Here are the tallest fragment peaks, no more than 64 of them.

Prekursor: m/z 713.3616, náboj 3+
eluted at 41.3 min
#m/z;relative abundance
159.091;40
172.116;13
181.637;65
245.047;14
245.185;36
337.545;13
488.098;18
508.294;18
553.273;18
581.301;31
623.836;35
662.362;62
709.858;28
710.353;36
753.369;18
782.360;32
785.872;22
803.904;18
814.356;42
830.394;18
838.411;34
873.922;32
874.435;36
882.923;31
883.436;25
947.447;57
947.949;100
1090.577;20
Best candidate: KPIHADPPSFAEQSTSAEIL
Est. probability: 90%
Modified residues: none
Monoisotopic mass: 2137.0691 Da
Precursor error: -2.9 ppm
Share of listed intensity explained: 55%
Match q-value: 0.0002
Protein: ATP synthase subunit beta, mitochondrial (ATP2, P00830)
Position in protein: 148-167
Observed mass: 2137.063 Da
Specificity: one end was not made by the enzyme
Residues whose order the peaks leave open: K1-D6, P7-F10, E12-Q13, S16-A17
What each peak is: 245.185 y2 +IL; 662.362 b6; 1090.577 b10; 581.301 b11²⁺ +A; 709.858 b13²⁺ +EQ; 753.369 b14²⁺ +S; 803.904 b15²⁺ +T; 882.923 b17²⁺ +SA; 947.447 b18²⁺ +E; 947.949 y18-H2O²⁺; 838.411 b16-H2O²⁺; 873.922 b17-H2O²⁺; 874.435 b17-NH3²⁺

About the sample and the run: Material from Saccharomyces cerevisiae was analysed. The study asks which proteins, especially retromer cargoes, accumulate in the vacuole when the retromer subunit Vps35 is missing. Vacuoles were isolated from wild-type and vps35 deletion budding yeast grown to stationary phase and compared by label-free proteomics. Conditions of this sample: strain: BY4741; material: isolated vacuoles; genotype: wild type; time: stationary phase. The peptides come from proteins digested with trypsin. Note that the data were acquired on Orbitrap Eclipse with HCD fragmentation.